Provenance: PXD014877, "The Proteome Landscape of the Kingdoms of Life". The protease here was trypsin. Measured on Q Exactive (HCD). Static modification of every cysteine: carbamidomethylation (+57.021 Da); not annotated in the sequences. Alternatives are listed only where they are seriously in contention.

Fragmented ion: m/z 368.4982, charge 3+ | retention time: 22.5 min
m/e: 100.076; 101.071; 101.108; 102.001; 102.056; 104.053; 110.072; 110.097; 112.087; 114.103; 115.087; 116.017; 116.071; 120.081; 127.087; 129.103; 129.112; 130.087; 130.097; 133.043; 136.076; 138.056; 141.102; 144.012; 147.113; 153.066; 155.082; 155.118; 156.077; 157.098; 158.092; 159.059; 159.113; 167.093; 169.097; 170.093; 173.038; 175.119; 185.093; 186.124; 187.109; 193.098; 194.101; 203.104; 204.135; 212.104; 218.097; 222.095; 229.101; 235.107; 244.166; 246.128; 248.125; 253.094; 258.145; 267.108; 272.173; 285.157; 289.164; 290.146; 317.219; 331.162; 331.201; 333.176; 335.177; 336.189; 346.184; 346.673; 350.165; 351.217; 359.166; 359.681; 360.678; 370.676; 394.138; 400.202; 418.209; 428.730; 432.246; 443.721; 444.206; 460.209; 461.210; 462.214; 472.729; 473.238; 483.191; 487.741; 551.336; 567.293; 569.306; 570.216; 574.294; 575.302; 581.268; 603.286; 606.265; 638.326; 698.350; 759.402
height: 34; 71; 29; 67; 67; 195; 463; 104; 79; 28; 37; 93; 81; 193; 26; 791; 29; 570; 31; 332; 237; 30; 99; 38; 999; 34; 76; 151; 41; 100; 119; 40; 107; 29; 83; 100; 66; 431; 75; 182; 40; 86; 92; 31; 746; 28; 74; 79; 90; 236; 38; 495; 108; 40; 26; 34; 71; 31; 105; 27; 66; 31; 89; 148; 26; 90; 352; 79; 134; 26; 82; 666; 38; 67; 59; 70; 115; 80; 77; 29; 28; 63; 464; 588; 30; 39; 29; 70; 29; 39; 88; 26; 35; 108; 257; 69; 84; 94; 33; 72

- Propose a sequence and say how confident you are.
  CGSTEHDIGK [confident, 99%]

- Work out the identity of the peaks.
  147.113: y1, 204.135: y2, 317.219: y3, 159.113: y3^2, 432.246: y4, 569.306: y5, 285.157: y5^2, 698.350: y6, 400.202: y7^2, 443.721: y8^2, 394.138: b7^2, 129.103: y1-18, 130.087: y1-17, 186.124: y2-18, 187.109: y2-17, 133.043: a1, 101.108: immonium K, 102.056: immonium E, 110.072: immonium H

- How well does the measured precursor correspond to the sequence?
  +1.3 ppm, based on a calculated m/z of 368.4977.

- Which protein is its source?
  Zinc finger CCHC-type containing 9 (ZCCHC9, A0A8V0XZQ3, Gallus gallus), residues 134 to 143.